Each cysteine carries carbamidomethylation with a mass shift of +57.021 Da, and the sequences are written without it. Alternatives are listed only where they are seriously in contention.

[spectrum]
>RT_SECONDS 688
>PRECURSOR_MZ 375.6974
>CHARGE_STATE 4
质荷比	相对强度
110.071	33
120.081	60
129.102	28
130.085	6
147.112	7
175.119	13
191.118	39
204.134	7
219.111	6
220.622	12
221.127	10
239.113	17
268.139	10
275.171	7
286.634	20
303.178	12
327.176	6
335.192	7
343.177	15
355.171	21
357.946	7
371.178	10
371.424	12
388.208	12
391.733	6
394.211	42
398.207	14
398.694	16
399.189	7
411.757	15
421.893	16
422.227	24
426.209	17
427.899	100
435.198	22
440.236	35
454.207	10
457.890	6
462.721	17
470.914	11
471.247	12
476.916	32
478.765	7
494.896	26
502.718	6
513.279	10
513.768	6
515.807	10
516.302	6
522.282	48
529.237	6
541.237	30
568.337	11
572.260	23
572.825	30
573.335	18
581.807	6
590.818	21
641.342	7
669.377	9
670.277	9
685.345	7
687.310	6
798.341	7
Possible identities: {"AFTHSSSLTKHQR": "99%"}
PTMs: none; Precursor mass error: -2.4 ppm; Share of listed intensity explained: 52%; Neutral mass: 1498.760 Da
Peak identities:
- 175.119: y1
- 303.178: y2
- 440.236: y3
- 220.622: y3(2+)
- 568.337: y4
- 669.377: y5
- 335.192: y5(2+)
- 391.733: y6(2+)
- 478.765: y8(2+)
- 522.282: y9(2+)
- 590.818: y10(2+)
- 394.211: y10(3+)
- 641.342: y11(2+)
- 427.899: y11(3+)
- 476.916: y12(3+)
- 219.111: b2
- 422.227: y3-H2O
- 513.279: y9-H2O(2+)
- 513.768: y9-NH3(2+)
- 581.807: y10-H2O(2+)
- 191.118: a2
- 239.113: int(TH)
- 110.071: immonium H
- 120.081: immonium F
Probably co-isolated: QRSADEQLHCAGK [z=4] - y1 147.112, y2 204.134, y3 275.171, y5 572.260, y6 685.345, b6 687.310

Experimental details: Ion dissociation was performed by HCD. No biological sample was used; the peptides were synthesised.